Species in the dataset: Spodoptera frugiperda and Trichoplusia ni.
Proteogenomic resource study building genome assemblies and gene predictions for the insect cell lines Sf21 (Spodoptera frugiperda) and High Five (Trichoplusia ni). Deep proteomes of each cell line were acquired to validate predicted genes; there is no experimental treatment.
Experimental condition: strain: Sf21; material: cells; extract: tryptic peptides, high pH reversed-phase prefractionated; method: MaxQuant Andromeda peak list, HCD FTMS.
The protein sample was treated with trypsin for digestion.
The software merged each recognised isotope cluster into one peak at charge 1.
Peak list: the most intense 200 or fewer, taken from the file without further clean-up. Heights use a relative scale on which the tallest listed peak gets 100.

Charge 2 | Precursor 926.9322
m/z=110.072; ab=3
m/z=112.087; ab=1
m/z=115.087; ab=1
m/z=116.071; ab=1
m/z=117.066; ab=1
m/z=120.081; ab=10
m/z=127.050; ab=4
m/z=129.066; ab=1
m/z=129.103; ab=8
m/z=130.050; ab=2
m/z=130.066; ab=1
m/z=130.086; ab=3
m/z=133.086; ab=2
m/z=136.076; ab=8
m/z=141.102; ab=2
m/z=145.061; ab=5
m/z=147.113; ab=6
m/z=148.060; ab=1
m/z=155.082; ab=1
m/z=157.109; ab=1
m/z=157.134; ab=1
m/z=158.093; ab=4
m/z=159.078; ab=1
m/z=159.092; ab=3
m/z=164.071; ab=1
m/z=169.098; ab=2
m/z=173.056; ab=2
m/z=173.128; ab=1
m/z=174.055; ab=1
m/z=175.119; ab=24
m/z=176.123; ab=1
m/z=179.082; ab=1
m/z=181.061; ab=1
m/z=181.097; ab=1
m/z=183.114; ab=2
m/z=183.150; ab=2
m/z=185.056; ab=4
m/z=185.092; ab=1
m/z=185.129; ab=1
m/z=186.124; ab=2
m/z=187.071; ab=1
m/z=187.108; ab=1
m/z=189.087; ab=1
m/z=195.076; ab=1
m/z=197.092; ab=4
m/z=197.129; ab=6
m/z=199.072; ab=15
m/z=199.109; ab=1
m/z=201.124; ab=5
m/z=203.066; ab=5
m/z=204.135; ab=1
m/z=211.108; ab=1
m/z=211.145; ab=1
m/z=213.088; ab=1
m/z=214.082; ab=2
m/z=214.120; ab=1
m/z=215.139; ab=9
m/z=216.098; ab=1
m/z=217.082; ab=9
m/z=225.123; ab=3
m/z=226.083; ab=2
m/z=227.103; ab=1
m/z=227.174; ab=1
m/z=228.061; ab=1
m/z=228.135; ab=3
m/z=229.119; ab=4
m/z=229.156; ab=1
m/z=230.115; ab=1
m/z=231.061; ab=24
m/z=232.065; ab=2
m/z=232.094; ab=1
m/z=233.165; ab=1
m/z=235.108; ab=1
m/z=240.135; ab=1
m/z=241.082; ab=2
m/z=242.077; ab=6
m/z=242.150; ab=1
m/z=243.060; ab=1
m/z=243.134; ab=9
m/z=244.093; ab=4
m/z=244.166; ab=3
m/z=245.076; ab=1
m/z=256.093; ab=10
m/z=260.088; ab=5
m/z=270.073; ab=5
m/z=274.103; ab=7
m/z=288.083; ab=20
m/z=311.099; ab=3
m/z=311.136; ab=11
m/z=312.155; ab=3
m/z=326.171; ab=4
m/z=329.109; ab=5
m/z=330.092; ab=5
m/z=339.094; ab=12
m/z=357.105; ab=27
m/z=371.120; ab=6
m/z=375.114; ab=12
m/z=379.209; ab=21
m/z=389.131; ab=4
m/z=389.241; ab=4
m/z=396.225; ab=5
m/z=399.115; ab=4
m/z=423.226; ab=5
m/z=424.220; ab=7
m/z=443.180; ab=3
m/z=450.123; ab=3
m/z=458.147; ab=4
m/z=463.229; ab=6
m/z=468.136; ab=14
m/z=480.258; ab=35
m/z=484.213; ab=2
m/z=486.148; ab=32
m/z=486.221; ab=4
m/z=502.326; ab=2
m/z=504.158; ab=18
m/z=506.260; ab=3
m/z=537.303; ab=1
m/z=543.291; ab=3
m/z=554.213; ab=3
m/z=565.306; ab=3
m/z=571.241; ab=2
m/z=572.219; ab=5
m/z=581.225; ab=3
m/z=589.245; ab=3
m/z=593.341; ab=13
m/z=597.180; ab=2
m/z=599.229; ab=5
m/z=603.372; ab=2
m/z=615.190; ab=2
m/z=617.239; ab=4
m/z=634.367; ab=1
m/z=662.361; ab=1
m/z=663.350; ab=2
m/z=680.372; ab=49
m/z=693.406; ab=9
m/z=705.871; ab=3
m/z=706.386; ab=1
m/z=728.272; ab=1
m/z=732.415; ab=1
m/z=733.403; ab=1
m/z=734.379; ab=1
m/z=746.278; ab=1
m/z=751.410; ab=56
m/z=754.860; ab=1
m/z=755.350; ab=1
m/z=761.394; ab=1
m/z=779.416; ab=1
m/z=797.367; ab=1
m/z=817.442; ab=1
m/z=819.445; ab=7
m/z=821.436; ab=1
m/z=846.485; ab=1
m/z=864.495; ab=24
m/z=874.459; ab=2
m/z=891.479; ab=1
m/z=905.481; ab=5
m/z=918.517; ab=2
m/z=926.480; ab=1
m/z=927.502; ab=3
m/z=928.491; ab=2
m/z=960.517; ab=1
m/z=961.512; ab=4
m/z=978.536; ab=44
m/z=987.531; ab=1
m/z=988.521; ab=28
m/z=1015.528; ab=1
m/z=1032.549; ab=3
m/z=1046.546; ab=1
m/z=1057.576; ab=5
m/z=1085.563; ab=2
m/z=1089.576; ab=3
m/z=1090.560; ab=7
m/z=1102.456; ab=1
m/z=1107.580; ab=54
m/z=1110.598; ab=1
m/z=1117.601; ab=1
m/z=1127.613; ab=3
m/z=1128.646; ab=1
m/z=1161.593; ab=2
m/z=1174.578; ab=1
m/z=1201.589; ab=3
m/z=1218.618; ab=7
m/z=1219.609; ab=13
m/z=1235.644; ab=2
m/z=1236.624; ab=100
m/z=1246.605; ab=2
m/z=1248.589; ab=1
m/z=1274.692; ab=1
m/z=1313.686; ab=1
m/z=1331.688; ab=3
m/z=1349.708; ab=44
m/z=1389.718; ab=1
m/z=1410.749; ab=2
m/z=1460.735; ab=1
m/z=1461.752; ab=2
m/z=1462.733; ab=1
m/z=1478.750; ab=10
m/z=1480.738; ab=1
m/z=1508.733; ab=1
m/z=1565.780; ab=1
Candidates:
#1 DDGSEIQ(+0.98)ENLASITGFR - near certain, 99%
Formula: C77H121N21O32
Calculated mass: 1851.8487 Da
Precursor error: +0.6 ppm
Explained intensity: 70%
Bond coverage: 14 of 16
Source protein: Glutaredoxin-2, mitochondrial (LOC118272111, A0A2H1WWC3)
Residues whose order the peaks leave open: G15-F16
Ions assigned:
112.087  imm R-NH3
117.066  internal-GS-CO
120.081  imm F
127.050  internal-GS-H2O
145.061  internal-GS
157.109  y1-H2O+
157.134  internal-LA-CO
158.093  y1-NH3+
159.078  internal-AS
173.056  internal-DG
173.128  internal-SI-CO
175.119  y1+
176.123  y1+ isotope
183.114  internal-SI-H2O
185.129  internal-LA
189.087  internal-SE-CO
197.129  internal-IT-H2O
199.072  internal-SE-H2O
201.124  internal-SI
203.066  a2+
215.139  internal-IT
216.098  internal-EN-CO
217.082  internal-SE
225.123  internal-EI-H2O
226.083  internal-EN-H2O
228.135  internal-NL
231.061  b2+
232.065  b2+ isotope
243.134  internal-EI
244.093  internal-EN
256.093  internal-GSE-H2O
260.088  a3+
270.073  b3-H2O+
274.103  internal-GSE
288.083  b3+
357.105  b4-H2O+
375.114  b4+
379.209  y3+
389.131  internal-DGSE
463.229  y4-NH3+
480.258  y4+
486.148  b5-H2O+
486.221  internal-IQ(+0.98)EN
504.158  b5+
589.245  a6+
593.341  y5+
599.229  b6-H2O+
617.239  b6+
662.361  y6-H2O+
663.350  y6-NH3+
680.372  y6+
728.272  b7-H2O+
733.403  y7-H2O+
734.379  y7-NH3+
746.278  b7+
751.410  y7+
846.485  y8-H2O+
864.495  y8+
961.512  y9-NH3+
978.536  y9+
1089.576  y10-H2O+
1090.560  y10-NH3+
1102.456  b10+
1107.580  y10+
1218.618  y11-H2O+
1236.624  y11+
1331.688  y12-H2O+
1349.708  y12+
1460.735  y13-H2O+
1478.750  y13+
1565.780  y14+